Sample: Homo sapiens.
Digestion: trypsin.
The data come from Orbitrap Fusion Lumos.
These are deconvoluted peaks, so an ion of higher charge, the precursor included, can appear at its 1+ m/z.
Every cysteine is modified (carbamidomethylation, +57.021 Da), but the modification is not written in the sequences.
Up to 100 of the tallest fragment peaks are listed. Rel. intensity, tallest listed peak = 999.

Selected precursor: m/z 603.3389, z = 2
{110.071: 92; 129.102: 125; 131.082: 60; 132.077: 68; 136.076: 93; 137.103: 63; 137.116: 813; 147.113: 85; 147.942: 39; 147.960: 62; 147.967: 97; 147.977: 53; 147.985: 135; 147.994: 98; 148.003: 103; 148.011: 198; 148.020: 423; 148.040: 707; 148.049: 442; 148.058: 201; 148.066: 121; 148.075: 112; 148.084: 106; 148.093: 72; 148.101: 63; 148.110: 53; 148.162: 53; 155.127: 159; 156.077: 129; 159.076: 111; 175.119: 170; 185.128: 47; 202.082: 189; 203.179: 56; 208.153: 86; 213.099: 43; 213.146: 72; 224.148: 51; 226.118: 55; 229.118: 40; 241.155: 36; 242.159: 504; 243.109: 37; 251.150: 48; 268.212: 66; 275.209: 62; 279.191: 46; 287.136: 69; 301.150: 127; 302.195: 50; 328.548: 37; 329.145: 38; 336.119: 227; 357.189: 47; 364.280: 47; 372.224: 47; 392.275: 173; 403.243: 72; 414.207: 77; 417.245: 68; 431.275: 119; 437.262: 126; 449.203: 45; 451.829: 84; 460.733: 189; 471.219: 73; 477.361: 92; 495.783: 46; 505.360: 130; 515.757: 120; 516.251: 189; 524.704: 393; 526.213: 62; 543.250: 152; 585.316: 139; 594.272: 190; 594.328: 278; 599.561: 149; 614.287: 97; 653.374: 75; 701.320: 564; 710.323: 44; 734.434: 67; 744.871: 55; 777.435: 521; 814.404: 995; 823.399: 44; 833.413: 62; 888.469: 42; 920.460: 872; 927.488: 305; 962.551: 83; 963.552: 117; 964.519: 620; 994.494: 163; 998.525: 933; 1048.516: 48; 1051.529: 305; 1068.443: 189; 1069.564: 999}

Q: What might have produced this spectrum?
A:
* K[Label:13C(6)15N(2)]AAIISAEGDSK[Label:13C(6)15N(2)] 99%

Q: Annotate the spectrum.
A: 137.12 [y1-H2O] | 155.13 [y1] | 208.15 [b2] | 224.15 [y2-H2O] | 242.16 [y2] | 279.19 [b3] | 357.19 [y3] | 364.28 [a4] | 392.28 [b4] | 414.21 [y4] | 477.36 [a5] | 505.36 [b5] | 543.25 [y5] | 594.33 [parent-H2O^2] | 614.29 [y6] | 701.32 [y7] | 814.40 [y8] | 927.49 [y9] | 964.52 [b10] | 998.53 [y10] | 1069.56 [y11]

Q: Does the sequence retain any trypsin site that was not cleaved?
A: No, none.

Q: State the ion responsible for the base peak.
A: m/z 1069.564 represents y11, namely the last 11 residues (AAIISAEGDSK), charge 1+.